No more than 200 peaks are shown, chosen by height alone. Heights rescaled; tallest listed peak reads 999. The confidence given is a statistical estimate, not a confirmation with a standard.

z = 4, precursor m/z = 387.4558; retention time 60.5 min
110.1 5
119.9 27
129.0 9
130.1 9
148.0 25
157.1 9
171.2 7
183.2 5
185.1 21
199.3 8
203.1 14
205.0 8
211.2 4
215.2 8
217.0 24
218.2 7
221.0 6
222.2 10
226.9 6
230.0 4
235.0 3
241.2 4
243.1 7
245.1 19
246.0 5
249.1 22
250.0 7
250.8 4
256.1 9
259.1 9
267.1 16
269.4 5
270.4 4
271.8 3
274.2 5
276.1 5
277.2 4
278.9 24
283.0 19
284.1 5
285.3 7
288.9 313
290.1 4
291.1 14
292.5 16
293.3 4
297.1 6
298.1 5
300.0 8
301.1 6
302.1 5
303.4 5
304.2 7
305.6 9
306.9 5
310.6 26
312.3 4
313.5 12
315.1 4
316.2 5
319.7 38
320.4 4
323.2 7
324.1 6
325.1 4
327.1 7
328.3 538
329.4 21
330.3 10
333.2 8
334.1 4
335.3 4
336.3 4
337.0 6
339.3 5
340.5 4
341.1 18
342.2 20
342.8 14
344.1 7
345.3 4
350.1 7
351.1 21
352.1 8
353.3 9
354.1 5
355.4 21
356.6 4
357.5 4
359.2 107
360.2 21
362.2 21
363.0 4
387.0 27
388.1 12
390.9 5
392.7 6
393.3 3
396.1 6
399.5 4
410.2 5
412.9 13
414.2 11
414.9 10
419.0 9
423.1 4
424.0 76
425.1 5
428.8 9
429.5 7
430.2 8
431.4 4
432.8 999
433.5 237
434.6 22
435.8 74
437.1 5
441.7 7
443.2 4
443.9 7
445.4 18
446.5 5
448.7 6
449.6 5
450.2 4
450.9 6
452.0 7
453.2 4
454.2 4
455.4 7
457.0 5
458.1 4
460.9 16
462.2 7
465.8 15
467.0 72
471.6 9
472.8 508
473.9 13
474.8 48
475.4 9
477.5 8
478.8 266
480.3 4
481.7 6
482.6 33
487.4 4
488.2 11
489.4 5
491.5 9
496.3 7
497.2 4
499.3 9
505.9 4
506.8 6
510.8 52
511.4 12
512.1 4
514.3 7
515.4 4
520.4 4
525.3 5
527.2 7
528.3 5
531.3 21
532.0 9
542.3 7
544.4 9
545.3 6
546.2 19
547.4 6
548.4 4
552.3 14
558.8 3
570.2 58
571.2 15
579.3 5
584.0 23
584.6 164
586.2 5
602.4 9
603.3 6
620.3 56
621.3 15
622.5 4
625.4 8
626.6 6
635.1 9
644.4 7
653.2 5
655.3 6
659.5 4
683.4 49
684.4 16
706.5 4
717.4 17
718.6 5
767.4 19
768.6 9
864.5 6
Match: LEHFGVPFSRTKE
Match probability: 99%
Other contenders: none
Precursor error: +0.1 ppm
Backbone bonds with an ion: 6 of 12
Protein: Probable succinate dehydrogenase [ubiquinone] flavoprotein subunit, mitochondrial (sdh1, Q9UTJ7)
Protein positions: 146-158
Taxon: Schizosaccharomyces pombe
Stretches of unproven order: E2-H3, G5-V6, P7-F8, S9-K12
Fragment assignments:
* 148.0 = y1
* 620.3 = y5
* 432.8 = y7²⁺
* 288.9 = y7³⁺
* 510.8 = y9²⁺
* 584.6 = y10²⁺
* 478.8 = y12³⁺
* 683.4 = b6
* 342.2 = b6²⁺
* 359.2 = y3-H2O
* 362.2 = b3-H2O
* 119.9 = imm. F
* 363.0 = b3-H2O 13C
* 621.3 = y5 13C
* 684.4 = b6 13C

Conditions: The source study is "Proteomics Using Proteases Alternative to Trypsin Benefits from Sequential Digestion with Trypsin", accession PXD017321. The sample was obtained from Schizosaccharomyces pombe OY26. How were the spectra acquired? On LTQ Orbitrap Elite, using CID. Low-resolution MS/MS; allow 0.5 m/z on fragment masses.